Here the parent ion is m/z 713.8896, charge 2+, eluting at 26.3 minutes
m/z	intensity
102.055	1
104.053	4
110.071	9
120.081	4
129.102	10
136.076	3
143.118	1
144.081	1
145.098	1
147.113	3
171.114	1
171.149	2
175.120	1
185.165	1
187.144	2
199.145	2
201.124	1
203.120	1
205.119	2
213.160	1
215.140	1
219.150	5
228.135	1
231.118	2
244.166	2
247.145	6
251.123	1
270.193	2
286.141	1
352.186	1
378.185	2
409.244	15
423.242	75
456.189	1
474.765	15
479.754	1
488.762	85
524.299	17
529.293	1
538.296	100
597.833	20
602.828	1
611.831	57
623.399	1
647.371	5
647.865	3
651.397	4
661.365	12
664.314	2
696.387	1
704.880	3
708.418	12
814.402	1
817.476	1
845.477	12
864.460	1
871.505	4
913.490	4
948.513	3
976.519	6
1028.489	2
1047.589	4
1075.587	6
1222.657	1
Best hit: RLPAGGVGHMVFVS
Reliability: almost certain
Other possibilities: nothing close
Formula: C64H103N19O16S; Theoretical neutral mass: 1425.7551 Da; Mass error: +6.7 ppm; Intensity explained: 76%; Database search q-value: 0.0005; Observed mass: 1425.765 Da
Labelled peaks:
| m/z | ion |
|---|---|
| 104.053 | imm. M |
| 110.071 | imm. H |
| 120.081 | imm. F |
| 203.120 | int. MV-CO |
| 205.119 | y2 |
| 219.150 | int. VF-CO |
| 231.118 | int. MV |
| 247.145 | int. VF |
| 270.193 | b2 |
| 352.186 | y3 |
| 378.185 | int. MVF |
| 423.242 | b9^2+ |
| 479.754 | b10-H2O^2+ |
| 488.762 | b10^2+ |
| 529.293 | b11-H2O^2+ |
| 538.296 | b11^2+ |
| 602.828 | b12-H2O^2+ |
| 611.831 | b12^2+ |
| 623.399 | a7 |
| 651.397 | b7 |
| 661.365 | b13^2+ |
| 704.880 | prec-H2O^2+ |
| 708.418 | b8 |
| 817.476 | a9 |
| 845.477 | b9 |
| 976.519 | b10 |
| 1047.589 | a11 |
| 1075.587 | b11 |
| 1222.657 | b12 |

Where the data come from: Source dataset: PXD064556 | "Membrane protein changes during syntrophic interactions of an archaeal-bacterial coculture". Species listed for the study: Nitratidesulfovibrio vulgaris str. Hildenborough and Methanococcus maripaludis S2. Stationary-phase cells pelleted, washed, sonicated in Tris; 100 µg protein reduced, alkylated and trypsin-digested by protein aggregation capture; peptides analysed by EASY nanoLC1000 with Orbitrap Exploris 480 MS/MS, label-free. The sample: treatment: monoculture; material: whole cells; medium: CCMA medium, anaerobic, 37 °C; time: stationary phase. Protease used: trypsin. Spectra were acquired by HCD fragmentation; the instrument was Orbitrap Exploris 480.